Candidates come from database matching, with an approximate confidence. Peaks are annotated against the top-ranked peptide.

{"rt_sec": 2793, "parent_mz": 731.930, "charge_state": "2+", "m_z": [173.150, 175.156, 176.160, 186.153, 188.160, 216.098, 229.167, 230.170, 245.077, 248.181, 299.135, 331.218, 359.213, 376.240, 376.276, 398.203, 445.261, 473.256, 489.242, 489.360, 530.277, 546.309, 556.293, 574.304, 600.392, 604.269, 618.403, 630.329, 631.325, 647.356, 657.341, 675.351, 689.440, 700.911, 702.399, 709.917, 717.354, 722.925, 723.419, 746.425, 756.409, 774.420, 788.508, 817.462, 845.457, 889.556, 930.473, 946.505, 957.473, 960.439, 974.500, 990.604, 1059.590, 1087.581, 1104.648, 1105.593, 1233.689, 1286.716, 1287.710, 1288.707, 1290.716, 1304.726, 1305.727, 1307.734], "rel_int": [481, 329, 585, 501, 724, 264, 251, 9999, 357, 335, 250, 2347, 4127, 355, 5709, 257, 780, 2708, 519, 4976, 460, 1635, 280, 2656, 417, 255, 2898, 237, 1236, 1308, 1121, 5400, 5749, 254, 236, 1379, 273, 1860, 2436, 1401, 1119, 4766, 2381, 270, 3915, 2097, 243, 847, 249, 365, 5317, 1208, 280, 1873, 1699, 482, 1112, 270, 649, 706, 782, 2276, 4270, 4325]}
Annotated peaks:
376.276	y_1 +K(+229.16)
489.360	y_2 +L
618.403	y_3 +E
689.440	y_4 +A
788.508	y_5 +V
889.556	y_6 +T
990.604	y_7 +T
1104.648	y_8 +N
359.213	b_1 +(+229.16)-E
473.256	b_2 +N
574.304	b_3 +T
675.351	b_4 +T
774.420	b_5 +V
845.457	b_6 +A
974.500	b_7 +E
1087.581	b_8 +L
600.392	y_3-18
556.293	b_3-18
657.341	b_4-18
756.409	b_5-18
957.473	b_7-17
331.218	a_1
445.261	a_2
546.309	a_3
647.356	a_4
746.425	a_5
817.462	a_6
946.505	a_7
1059.590	a_8
722.925	parent-18(2+)
723.419	parent-17(2+)
216.098	int(NT)
230.170	cleaved tag
Possible peptides:
* (+229.16)-ENTTVAELK(+229.16), 99%
Elemental formula: C58[13C]8H113N13[15N]2O21
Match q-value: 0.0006
From protein: Elongin-B (EloB, O44226)
Measured neutral mass: 1461.845 Da
Stretches of unproven order: none

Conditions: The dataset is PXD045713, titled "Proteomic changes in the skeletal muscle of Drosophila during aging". Derived from Drosophila melanogaster. Experimental condition: run type: fraction series; strain: w1118; material: thorax (skeletal muscle), male; mixed conditions: age 1 week and 8 weeks; fraction: 7. Proteins were digested with trypsin. Peptides were fragmented with HCD and the spectra were recorded on Orbitrap Fusion.